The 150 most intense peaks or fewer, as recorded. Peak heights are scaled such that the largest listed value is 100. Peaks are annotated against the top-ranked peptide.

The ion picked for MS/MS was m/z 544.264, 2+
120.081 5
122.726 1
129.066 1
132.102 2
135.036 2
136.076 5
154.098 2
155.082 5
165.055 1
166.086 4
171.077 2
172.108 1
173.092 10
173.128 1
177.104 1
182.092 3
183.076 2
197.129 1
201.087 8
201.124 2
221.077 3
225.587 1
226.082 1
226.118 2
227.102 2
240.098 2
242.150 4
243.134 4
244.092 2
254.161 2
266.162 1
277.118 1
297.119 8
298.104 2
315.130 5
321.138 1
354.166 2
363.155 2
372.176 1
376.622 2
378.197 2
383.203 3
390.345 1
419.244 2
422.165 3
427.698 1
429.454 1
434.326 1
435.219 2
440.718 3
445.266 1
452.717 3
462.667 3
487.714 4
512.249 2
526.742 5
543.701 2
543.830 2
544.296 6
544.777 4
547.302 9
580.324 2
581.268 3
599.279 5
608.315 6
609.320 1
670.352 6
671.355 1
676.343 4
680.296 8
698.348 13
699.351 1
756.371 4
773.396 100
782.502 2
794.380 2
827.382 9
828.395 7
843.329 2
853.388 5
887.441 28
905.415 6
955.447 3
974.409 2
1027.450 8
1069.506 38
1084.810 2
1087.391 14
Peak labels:
y1: 132.10
y3: 419.24
y4: 547.30
y5: 676.34
y6: 773.40
y7: 887.44
b2: 201.09
b3: 315.13
y6-NH3: 756.37
y6-H2O 2+: 378.20
y7-H2O 2+: 435.22
b2-H2O: 183.08
b3-H2O: 297.12
b3-NH3: 298.10
a2: 173.09
internal-EN-H2O: 226.08
internal-PE: 227.10
internal-EN: 244.09
Interpretation: AENPEQRML
Est. probability: 0.99
PTMs: none
Chemical formula: C44H74N14O16S
Theoretical neutral mass: 1086.5128 Da
Matched intensity: 43%
Bonds covered: 6 of 8
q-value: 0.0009
Species: Homo sapiens
Order taken from the database: A1-E2, R7-M8
Probably mixed in: REPESVEQL, charge 2, m/z 543.78; its peaks: b3 383.20, b4 512.25, b5 599.28, b6 698.35, b8 955.45

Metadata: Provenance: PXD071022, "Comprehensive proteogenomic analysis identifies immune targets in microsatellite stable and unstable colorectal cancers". The sample material stems from Homo sapiens. Experimental condition: material: primary tumor tissue (large intestine); clinical group: colorectal adenocarcinoma; extract: HLA class I peptides (W6/32 immunoprecipitation). Which protease was used? None; the peptides were measured undigested. Measured on Orbitrap Ascend.